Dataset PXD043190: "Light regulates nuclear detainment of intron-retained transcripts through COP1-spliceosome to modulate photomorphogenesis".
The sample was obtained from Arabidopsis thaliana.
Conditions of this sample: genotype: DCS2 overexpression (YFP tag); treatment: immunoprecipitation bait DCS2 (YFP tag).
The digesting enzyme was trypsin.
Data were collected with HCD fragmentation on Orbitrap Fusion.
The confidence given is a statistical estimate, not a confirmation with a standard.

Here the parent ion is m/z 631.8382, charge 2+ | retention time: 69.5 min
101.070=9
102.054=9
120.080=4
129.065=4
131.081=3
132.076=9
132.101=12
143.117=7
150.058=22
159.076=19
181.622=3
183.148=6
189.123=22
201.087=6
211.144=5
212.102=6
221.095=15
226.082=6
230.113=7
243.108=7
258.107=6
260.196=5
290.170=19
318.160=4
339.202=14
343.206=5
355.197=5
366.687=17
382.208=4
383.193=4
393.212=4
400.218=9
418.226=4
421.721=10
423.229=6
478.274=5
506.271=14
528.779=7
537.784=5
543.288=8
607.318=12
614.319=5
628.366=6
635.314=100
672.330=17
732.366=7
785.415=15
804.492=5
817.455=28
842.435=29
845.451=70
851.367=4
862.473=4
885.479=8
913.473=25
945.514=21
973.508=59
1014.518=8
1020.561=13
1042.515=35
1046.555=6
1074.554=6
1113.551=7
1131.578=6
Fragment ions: 101.070 Imm-Q, 102.054 Imm-E, 131.081 TG-CO internal, 132.101 y1+, 159.076 TG internal, 183.148 PL-CO internal, 189.123 y2+, 211.144 PL internal, 212.102 QT-H2O internal, 230.113 QT internal, 290.170 y3+, 318.160 b5++, 339.202 PLQ internal, 343.206 b3+, 366.687 b6++, 400.218 y4-H2O+, 418.226 y4+, 423.229 b7++, 478.274 a4+, 506.271 b4+, 528.779 b9-H2O++, 537.784 b9++, 607.318 a5+, 628.366 y6+, 635.314 b5+, 732.366 b6+, 817.455 a7+, 845.451 b7+, 945.514 a8+, 973.508 b8+, 1046.555 a9+, 1074.554 b9+, 1131.578 b10+
Shortlist:
  RSVYEPLQTGL [99%]
PTMs: none; Monoisotopic mass: 1261.6667 Da; Precursor error: -3.8 ppm; Intensity explained: 63%; Bond coverage: 8 of 10; Protein: ATP synthase subunit alpha, chloroplastic (atpA, P56757); Residues: 141-151; Organism: Arabidopsis thaliana; Precursor neutral mass: 1261.662 Da; Cleavage: one end was not made by the enzyme